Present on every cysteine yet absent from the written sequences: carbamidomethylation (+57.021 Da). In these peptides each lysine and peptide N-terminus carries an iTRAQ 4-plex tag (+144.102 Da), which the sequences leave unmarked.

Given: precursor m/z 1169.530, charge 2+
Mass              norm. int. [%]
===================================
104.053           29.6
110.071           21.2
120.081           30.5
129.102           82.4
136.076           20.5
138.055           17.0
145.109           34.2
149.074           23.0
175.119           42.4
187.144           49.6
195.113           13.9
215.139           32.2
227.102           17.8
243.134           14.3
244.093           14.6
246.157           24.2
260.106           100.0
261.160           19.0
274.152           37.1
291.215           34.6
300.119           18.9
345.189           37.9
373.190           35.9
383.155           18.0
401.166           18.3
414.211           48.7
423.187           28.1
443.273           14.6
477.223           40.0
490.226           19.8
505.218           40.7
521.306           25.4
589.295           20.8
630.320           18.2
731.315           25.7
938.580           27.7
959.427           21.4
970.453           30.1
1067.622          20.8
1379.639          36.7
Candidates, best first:
#1 EACPELDYFVAFSSVSCGR	90%
Modifications: only the fixed ones
Chemical formula: C99[13C]3H152N25[15N]O33S2
Backbone bonds with an ion: 6 of 18
Source protein: Fatty acid synthase (Fasn, P19096)
Protein's organism: Mus musculus
Precursor neutral mass: 2337.045 Da
Explained peaks: F immonium at 120.081 | Y immonium at 136.076 | whole tag at 145.109 | y1 at 175.119 | a1 at 246.157 | b1 at 274.152 | b2 at 345.189 | a3 at 477.223 | b3 at 505.218 | b5 at 731.315 | b7 at 959.427 | y12 at 1379.639

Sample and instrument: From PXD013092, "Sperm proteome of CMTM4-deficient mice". This one is from Mus musculus. Proteolysis was carried out with trypsin. Measurements were performed with Q Exactive as the instrument.